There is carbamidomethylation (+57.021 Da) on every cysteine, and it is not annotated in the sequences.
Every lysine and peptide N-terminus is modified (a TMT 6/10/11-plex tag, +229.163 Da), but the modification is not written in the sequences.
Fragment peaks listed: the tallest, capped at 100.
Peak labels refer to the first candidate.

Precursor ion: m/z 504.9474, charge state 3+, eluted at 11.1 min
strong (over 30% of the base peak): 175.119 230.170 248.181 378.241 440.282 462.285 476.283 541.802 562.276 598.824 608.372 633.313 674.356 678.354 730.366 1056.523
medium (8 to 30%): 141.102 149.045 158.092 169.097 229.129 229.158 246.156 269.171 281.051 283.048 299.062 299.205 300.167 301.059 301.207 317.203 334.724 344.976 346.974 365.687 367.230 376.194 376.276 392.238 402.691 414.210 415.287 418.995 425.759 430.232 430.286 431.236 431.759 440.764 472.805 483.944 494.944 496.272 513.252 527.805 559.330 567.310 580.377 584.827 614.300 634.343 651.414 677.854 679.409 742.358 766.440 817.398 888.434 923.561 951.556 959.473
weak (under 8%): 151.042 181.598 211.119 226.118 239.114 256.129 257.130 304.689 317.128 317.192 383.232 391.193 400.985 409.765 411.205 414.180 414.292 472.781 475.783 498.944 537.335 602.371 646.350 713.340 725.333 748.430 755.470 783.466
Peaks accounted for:
141.10,PA-CO internal
158.09,y1-NH3
169.10,PA internal
175.12,y1
229.13,y2-NH3
229.16,b2²⁺
230.17,whole tag
246.16,y2
256.13,ASP internal
269.17,b3-NH3²⁺
300.17,y3-NH3
301.21,b1
304.69,b4-NH3²⁺
317.13,AMN internal
317.19,y3
365.69,y7²⁺
383.23,b6-H2O²⁺
392.24,b6²⁺
414.18,PAMN internal
414.21,y4-NH3
431.24,y4
431.76,b7-H2O²⁺
440.28,b2-NH3
440.76,b7²⁺
476.28,b8²⁺
498.94,prec-H2O³⁺
537.34,b3-NH3
541.80,b9²⁺
562.28,y5
598.82,b10²⁺
608.37,b4-NH3
633.31,y6
634.34,b11²⁺
679.41,b5-NH3
713.34,y7-NH3
730.37,y7
755.47,a6
766.44,b6-NH3
783.47,b6
817.40,y8
888.43,y9
923.56,a8
951.56,b8
959.47,y10
1056.52,y11
Shortlist:
- ARPAASPAMNAAR, probability 99%
Modified residues: only the fixed ones
Chemical formula: C60[13C]4H110N21[15N]O18S
Precursor error: +0.7 ppm
Share of listed intensity explained: 58%
Cleavages seen: 12 of 12
Measured neutral mass: 1511.820 Da
Stretches of unproven order: none

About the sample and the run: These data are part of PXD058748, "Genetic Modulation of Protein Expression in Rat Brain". In terms of species, the sample is from Rattus norvegicus. Recorded for this sample: material: whole brain. Proteolysis was carried out with trypsin. Instrument used: Orbitrap Fusion. Fragmentation used: HCD.